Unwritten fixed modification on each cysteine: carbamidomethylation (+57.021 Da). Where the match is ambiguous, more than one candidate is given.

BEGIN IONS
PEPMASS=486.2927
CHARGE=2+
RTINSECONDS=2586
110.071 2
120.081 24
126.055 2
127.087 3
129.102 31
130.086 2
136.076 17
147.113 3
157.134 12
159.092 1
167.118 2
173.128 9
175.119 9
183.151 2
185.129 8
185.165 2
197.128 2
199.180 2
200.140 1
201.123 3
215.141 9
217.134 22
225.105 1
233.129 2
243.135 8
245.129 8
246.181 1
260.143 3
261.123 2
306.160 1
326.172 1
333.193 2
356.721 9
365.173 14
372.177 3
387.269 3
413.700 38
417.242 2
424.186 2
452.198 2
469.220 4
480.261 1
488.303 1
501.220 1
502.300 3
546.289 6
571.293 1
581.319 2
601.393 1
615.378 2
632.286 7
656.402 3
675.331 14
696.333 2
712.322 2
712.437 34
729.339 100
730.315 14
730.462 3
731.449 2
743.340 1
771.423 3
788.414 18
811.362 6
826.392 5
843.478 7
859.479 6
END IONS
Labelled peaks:
175.119 → y1 +R
387.269 → y3 +VL
502.300 → y4 +D
615.378 → y5 +L
712.437 → y6 +P
356.721 → y6²⁺
843.478 → y7 +M
260.143 → b2 +KM
Best match: KMPLDVLR [fairly high]
Modifications: none
Calculated mass: 970.5634 Da
Precursor error: +7.7 ppm
Explained intensity: 13%
Bond coverage: 6 of 7
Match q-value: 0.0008
Source protein: Ras-related protein Rab-12 (Rab12, P35283)
Location: 206-213
Species: Mus musculus
Observed mass: 970.571 Da
Order not shown by the fragments: V6-L7
Apparently also in the isolation window: FPPYYMR (2+, m/z 487.23): b2 245.129, y2 306.160, y3 469.220, y4 632.286, y5 729.339, y6 826.392

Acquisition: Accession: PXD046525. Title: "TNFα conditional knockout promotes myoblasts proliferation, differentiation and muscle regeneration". Organism: Mus musculus. Sample conditions: material: primary myoblasts; genotype: floxed control (Tnf flox); time: 2 days differentiation; extract: cytoplasmic protein fraction. The sample was digested using trypsin. Fragmentation by HCD; spectra measured on Orbitrap Exploris 480.